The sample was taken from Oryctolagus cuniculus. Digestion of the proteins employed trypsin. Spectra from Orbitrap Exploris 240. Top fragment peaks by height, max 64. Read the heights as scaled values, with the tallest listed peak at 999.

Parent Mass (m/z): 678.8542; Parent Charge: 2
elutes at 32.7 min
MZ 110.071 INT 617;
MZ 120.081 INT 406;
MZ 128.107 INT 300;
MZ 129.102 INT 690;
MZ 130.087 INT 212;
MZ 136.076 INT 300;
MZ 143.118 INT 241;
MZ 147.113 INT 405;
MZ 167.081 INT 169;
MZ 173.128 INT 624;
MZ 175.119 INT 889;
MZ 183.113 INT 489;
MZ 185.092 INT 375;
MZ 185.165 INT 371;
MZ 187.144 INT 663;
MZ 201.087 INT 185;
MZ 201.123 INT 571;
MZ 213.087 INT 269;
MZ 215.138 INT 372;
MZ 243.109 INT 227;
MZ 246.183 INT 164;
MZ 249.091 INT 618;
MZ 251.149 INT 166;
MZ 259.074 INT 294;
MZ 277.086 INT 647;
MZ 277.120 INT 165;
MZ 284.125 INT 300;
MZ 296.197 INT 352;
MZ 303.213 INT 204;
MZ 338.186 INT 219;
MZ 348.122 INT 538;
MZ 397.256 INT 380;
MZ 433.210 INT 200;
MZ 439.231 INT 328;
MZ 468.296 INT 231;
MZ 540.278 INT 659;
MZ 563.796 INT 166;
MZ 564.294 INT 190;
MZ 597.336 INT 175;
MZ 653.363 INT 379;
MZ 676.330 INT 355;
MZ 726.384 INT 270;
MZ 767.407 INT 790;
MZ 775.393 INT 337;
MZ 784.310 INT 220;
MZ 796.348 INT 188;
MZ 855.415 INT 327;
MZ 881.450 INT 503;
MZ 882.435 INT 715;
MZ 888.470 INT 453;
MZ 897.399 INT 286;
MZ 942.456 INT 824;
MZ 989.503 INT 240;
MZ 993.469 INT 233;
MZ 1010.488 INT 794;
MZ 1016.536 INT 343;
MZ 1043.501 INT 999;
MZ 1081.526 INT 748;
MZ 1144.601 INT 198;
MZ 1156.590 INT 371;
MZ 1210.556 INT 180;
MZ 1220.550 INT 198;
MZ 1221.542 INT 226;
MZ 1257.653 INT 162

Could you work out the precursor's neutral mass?
Computed: 1355.694 Da. Method: (m/z − 1.00728) × 2.

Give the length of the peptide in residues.
12 residues.

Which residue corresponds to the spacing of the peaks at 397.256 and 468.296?
Gap of 71.040 observed, consistent with residue mass 71.037 for alanine (A).

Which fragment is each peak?
147.11 is y1, 397.26 is y3, 468.30 is y4, 597.34 is y5, 726.38 is y6, 855.42 is y7, 942.46 is y8, 1043.50 is y9, 1156.59 is y10, 201.12 is b2, 129.10 is y1-H2O, 130.09 is y1-NH3, 183.11 is b2-H2O, 296.20 is b3-H2O, 173.13 is a2, 110.07 is imm H

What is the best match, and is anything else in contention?
VTLTSEEEAHLK
Confidence: very strong

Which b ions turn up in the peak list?
b2.

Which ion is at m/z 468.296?
m/z 468.296 represents y4, namely the last 4 residues (AHLK), charge 1+.

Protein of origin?
L-lactate dehydrogenase A chain (LDHA, P13491), residues 306 to 317 (shared; other genes: 1).